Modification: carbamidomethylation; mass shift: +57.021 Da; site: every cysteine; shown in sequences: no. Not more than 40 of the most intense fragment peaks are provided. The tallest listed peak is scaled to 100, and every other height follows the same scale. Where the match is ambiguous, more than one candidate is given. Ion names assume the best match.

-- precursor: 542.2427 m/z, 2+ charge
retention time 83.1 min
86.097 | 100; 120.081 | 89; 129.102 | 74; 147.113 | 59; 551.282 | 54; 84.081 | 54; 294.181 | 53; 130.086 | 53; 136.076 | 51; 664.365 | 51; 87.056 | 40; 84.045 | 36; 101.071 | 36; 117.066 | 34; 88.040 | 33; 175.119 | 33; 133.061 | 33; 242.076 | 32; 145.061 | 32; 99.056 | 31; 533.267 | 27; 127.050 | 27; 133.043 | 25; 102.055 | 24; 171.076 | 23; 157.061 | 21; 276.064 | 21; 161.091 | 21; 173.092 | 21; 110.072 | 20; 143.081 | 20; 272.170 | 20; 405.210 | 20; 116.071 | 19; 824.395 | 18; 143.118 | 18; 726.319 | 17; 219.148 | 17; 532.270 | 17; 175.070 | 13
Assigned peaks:
147.113  y1 +K
294.181  y2 +F
551.282  y4 +EQ
664.365  y5 +I
824.395  y6 +C
145.061  b2 +GS
129.102  y1-H2O
130.086  y1-NH3
405.210  y3-NH3
533.267  y4-H2O
127.050  b2-H2O
242.076  b3-H2O
117.066  a2
276.064  internal-DC
84.045  imm(E-H2O)
84.081  imm(K-NH3)
86.097  imm(L/I)
88.040  imm(D)
101.071  imm(Q)
102.055  imm(E)
120.081  imm(F)
133.043  imm(C(cam))
Best candidate: GSDCIEQFK
Posterior probability: 99%
Not ruled out: none
PTMs: only the fixed ones
Calculated monoisotopic mass: 1082.4703 Da
Cleavages seen: 6 of 8
Source protein: CHCH domain-containing protein (TRIADDRAFT_34521, B3RIB9)
Observed mass: 1082.471 Da

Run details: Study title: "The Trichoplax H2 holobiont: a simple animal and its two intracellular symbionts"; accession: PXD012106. Sample origin: Trichoplax sp. H2. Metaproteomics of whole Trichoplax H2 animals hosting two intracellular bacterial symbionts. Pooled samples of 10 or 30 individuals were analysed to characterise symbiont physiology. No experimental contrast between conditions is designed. Conditions of this sample: material: whole animals. Protease: trypsin. Tandem mass spectra were obtained on Q Exactive by means of HCD fragmentation.